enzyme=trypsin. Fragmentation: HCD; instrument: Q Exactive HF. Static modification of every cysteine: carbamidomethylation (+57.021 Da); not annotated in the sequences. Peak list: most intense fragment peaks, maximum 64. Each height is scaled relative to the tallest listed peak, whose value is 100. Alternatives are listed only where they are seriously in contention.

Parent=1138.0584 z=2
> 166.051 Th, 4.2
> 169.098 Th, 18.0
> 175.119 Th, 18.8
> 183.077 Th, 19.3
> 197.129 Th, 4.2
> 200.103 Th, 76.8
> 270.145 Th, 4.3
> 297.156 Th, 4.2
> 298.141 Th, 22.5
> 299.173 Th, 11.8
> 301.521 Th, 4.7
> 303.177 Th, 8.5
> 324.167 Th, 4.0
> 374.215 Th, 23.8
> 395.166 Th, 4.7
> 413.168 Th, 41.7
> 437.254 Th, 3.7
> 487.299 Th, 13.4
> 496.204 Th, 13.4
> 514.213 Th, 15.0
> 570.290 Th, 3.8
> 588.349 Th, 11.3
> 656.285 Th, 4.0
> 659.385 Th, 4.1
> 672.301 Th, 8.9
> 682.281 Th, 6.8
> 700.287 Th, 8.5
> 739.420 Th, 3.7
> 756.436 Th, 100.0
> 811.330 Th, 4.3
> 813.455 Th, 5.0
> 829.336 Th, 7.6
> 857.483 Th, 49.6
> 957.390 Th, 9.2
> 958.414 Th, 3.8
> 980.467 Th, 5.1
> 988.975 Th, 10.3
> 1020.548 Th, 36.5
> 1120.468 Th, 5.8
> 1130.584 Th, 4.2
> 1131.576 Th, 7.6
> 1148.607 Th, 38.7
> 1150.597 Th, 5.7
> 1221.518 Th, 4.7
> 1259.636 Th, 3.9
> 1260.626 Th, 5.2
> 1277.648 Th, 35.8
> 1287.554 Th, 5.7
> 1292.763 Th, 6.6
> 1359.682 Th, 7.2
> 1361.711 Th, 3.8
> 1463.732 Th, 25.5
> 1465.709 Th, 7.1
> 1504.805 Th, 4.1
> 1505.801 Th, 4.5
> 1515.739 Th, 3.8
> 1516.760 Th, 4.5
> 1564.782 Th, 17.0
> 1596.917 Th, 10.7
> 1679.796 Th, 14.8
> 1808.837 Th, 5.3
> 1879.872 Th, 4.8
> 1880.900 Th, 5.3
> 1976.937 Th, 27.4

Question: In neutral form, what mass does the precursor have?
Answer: A neutral mass of 2274.102 Da follows from (m/z − 1.00728) × 2.

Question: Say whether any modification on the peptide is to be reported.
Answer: No.

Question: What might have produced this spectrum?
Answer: AQVPAEDTWEQYTPATLAQR
Confidence in the match: 99%

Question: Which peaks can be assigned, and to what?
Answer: 169.098: int. PA, 175.119: y1, 183.077: b2-NH3, 197.129: int. VP, 200.103: b2, 270.145: int. TPA, 298.141: int. PAE, 299.173: b3, 303.177: y2, 374.215: y3, 413.168: int. PAED, 487.299: y4, 514.213: int. PAEDT, 588.349: y5, 659.385: y6, 756.436: y7, 857.483: y8, 980.467: y17-NH3 2+, 988.975: y17 2+, 1020.548: y9, 1131.576: y10-NH3, 1148.607: y10, 1259.636: y11-H2O, 1260.626: y11-NH3, 1277.648: y11, 1463.732: y12, 1564.782: y13, 1679.796: y14, 1808.837: y15, 1879.872: y16, 1976.937: y17

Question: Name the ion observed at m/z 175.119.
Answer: The ion at m/z 175.119 is y1, corresponding to the last residue (R), charge 1+.

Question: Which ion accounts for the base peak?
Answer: Peak m/z 756.436 -> y7: the last 7 residues (PATLAQR), charge 1+.